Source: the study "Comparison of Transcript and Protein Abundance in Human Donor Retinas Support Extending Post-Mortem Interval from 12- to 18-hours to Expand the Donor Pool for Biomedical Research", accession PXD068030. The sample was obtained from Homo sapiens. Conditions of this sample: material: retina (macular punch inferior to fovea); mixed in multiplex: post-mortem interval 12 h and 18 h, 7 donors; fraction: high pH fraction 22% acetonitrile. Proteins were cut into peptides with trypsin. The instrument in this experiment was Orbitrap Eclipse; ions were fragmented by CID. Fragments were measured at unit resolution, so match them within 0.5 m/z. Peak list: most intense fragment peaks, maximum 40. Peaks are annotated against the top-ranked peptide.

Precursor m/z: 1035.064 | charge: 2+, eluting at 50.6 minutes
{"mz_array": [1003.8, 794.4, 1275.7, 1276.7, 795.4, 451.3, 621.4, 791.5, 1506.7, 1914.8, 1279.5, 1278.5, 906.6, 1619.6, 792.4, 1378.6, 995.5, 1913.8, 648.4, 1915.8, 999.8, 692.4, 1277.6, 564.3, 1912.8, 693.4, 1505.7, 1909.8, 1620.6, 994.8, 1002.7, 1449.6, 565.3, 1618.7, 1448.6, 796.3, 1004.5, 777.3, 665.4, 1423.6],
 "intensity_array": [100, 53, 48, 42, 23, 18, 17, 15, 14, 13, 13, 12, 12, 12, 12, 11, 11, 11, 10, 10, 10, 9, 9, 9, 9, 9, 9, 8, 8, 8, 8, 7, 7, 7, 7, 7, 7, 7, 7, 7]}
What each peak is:
451.3  y_1
621.4  y_3
692.4  y_4
791.5  y_5
906.6  y_6
1275.7  y_11
665.4  b_3
794.4  b_4
1278.5  b_10
1448.6  b_12
1505.7  b_13
1618.7  b_14
648.4  b_3-17
777.3  b_4-17
564.3  b_2 or y_2
795.4  b_4+i
1276.7  y_11+i
1449.6  b_12+i
Best candidate: [TMTpro]-C[Carbamidomethyl]VTEPGAGSDVAGIK[TMTpro]
Assignment confidence: high
Molecular formula: C76[13C]14H151N19[15N]4O29S; Matched intensity: 51%; Bonds covered: 8 of 14; Protein: Medium-chain specific acyl-CoA dehydrogenase, mitochondrial (ACADM, P11310); Position in protein: 159-173; Order not shown by the fragments: C1-T3, P5-S9